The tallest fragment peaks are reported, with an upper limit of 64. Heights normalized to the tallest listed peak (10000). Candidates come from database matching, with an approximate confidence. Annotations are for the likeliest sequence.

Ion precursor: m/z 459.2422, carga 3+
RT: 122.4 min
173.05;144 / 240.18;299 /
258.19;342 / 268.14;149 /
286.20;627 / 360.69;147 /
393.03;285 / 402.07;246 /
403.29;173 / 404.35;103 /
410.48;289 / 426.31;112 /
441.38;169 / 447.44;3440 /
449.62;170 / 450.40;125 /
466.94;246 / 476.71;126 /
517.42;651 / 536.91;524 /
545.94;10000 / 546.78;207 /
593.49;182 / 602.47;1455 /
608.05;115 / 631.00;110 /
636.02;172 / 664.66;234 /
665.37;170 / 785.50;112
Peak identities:
* 410.48 = y7^2+
* 466.94 = y8^2+
* 517.42 = y9^2+
* 545.94 = y10^2+
* 602.47 = y11^2+
* 286.20 = b3
* 536.91 = y10-H2O^2+
* 258.19 = a3
What it could be:
1) DGLGTLVFGFGHR: 0.99
Chemical formula: C63H94N18O17; Theoretical neutral mass: 1374.7044 Da; Intensity explained: 67%; Backbone bonds with an ion: 5 of 12; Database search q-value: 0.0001; Protein match: Methyltransferase domain-containing protein (A0A8W8MAQ2)

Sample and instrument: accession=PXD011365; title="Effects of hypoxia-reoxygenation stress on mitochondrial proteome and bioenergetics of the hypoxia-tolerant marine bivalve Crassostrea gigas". The sample was obtained from Magallana gigas. Sample conditions: material: gill mitochondria; extract: phosphoprotein-enriched mitochondrial proteins. Protease used: trypsin. Peptides were fragmented with CID. The fragment scans are low resolution (about ±0.5 m/z).